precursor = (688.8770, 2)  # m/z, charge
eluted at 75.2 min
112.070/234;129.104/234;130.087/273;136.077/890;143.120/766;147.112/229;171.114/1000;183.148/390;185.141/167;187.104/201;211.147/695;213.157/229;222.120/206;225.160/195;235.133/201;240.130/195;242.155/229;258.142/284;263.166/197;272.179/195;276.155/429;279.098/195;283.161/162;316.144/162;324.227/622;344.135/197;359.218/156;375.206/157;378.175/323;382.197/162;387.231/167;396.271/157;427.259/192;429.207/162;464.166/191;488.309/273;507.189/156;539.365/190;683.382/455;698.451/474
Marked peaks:
147.112 y1+
276.155 y2+
488.309 y4+
698.451 y6+
171.114 b2+
129.104 y1-H2O+
130.087 y1-NH3+
258.142 y2-H2O+
143.120 a2+
324.227 internal PLL
507.189 internal YDMP
136.077 immonium Y
Leading candidate: VAVYDMPLLVEK (90%)
PTMs: none; Elemental formula: C64H105N13O18S; Monoisotopic mass: 1375.7421 Da; Error: -1.9 ppm; Bonds covered: 5 of 11; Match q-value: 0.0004; Source protein: Dephospho-CoA kinase (coaE, P58897); Location: 109-120; Species: Corynebacterium glutamicum; Neutral mass: 1375.739 Da

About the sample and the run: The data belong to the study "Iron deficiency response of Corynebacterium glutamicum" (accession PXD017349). The biological material was derived from Corynebacterium glutamicum ATCC 13032. Experimental condition: strain: ATCC 13032; genotype: wild type; material: cells; medium: glucose minimal medium; time: late exponential phase; treatment: regular iron; dose: 36 µM iron. The proteins were cleaved with trypsin. Acquired on TripleTOF 6600.